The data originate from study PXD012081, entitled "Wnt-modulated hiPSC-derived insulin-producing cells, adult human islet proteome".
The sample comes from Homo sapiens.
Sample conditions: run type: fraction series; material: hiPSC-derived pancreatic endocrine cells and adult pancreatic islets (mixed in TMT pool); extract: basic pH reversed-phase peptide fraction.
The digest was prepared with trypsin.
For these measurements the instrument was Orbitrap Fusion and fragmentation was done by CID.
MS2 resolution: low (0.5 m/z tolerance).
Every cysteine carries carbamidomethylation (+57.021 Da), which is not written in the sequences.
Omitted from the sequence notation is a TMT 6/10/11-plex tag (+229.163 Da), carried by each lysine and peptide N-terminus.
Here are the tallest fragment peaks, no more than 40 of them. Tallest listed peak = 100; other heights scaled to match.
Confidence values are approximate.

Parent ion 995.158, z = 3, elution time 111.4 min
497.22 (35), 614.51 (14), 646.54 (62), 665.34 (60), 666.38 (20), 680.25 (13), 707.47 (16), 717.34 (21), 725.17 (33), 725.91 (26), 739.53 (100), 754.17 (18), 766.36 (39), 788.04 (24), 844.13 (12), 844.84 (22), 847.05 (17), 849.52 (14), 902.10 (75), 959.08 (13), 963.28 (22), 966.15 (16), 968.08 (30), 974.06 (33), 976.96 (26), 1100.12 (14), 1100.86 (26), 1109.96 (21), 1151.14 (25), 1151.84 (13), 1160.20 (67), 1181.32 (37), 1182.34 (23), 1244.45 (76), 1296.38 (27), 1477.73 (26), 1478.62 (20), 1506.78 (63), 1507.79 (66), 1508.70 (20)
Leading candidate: QNAHFSTM[Oxidation]EWPIDGGTSLTPAPPQR
Confidence in the match: 90%
Modified residues: oxidation on M8
Matched intensity: 67%
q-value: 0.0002
Protein match: LLGL scribble cell polarity complex component 2 (LLGL2, Q6P1M3)
Protein positions: 411-435
Order taken from the database: Q1-H4, F5-E9, T16-L18, P20-A21, P22-R25
Explained peaks:
497.22 y4
665.34 y6
766.36 y7
1506.78 y15
754.17 y15^2
847.05 y16^2
680.25 b4
646.54 b9^2
1477.73 b10
739.53 b10^2
788.04 b11^2
844.84 b12^2
902.10 b13^2
959.08 b15^2
1109.96 b18^2
1160.20 b19^2
1244.45 b21^2
1151.14 b19-H2O^2
666.38 y6 isotope
1478.62 b10 isotope
1507.79 y15 isotope